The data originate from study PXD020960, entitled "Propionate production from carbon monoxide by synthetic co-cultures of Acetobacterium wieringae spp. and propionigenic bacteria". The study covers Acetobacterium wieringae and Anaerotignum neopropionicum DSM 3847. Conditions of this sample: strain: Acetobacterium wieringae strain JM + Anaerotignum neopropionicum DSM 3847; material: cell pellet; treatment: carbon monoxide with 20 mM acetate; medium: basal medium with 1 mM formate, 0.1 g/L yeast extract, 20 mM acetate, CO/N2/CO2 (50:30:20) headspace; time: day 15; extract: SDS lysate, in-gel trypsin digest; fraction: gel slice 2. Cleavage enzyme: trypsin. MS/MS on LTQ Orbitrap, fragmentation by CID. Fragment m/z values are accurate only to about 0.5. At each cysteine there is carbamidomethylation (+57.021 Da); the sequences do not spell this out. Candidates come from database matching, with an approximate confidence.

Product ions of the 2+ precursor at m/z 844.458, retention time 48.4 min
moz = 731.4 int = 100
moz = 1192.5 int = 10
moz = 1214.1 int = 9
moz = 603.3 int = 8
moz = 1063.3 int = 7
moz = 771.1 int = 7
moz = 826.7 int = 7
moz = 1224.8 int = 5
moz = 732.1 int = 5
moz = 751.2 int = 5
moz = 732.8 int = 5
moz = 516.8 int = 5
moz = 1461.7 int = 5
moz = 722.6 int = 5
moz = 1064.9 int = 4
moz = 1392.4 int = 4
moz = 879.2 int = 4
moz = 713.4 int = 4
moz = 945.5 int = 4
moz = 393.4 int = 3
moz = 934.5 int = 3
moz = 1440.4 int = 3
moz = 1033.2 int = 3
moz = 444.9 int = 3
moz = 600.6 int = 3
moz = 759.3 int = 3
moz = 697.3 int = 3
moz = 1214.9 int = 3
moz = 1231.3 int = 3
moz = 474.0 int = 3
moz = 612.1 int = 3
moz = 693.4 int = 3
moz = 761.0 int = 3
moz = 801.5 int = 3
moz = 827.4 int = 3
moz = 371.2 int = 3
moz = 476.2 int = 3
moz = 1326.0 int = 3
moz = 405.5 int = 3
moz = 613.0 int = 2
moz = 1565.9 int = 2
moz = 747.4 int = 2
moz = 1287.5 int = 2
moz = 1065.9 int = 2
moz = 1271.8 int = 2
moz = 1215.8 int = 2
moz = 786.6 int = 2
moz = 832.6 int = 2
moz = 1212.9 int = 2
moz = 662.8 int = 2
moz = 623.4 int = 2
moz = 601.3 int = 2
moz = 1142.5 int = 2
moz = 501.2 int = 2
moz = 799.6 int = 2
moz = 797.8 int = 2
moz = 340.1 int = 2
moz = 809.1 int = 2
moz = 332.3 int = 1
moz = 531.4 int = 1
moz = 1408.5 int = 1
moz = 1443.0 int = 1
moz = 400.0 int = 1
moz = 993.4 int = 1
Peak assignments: 476.2 [y(4)] | 751.2 [y(6) +QF] | 879.2 [y(7) +Q] | 1063.3 [y(9) +AL] | 1192.5 [y(10) +E] | 1461.7 [y(13) +PGD] | 731.4 [y(13)^2+] | 1440.4 [b(13)]
Interpretation: LLPGDEALQQFLDTK (prob. 90%)
PTMs: none | Calculated mass: 1686.8829 Da | Matched intensity: 45% | Bond coverage: 7 of 14 | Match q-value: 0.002 | Residues the ladder does not order: P3-D5, A7-L8, Q10-F11, L12-D13, T14-K15